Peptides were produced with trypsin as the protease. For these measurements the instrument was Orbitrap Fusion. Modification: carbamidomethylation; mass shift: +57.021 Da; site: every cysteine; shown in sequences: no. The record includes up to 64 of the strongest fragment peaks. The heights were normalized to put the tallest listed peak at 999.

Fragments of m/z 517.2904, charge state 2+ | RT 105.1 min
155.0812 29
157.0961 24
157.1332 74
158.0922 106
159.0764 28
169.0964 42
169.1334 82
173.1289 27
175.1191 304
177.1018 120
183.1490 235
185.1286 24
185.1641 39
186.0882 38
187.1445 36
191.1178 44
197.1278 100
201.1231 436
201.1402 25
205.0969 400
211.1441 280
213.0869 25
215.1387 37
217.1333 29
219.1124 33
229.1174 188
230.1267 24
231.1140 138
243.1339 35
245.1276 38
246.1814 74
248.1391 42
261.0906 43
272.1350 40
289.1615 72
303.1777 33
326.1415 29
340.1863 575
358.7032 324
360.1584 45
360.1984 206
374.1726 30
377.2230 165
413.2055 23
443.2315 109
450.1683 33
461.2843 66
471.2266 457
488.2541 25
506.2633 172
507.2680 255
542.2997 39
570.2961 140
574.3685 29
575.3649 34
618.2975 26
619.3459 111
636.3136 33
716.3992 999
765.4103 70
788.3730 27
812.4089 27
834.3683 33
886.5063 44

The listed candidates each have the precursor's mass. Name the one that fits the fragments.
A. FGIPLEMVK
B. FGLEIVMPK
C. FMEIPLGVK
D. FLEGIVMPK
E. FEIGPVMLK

Candidate A, FGIPLEMVK. The counts of b and y ions that match are 8 for A, 4 for B, 3 for C, 1 for D and 1 for E.

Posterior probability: 99%
Fragment assignments: 246.1814 [y(2)], 377.2230 [y(3)], 506.2633 [y(4)], 619.3459 [y(5)], 716.3992 [y(6)], 358.7032 [y(6)^2+], 886.5063 [y(8)], 205.0969 [b(2)], 360.1984 [y(3)-NH3], 488.2541 [y(4)-H2O], 177.1018 [a(2)], 340.1863 [int. PLE], 360.1584 [int. EMV], 374.1726 [int. LEM], 471.2266 [int. PLEM], 570.2961 [int. PLEMV]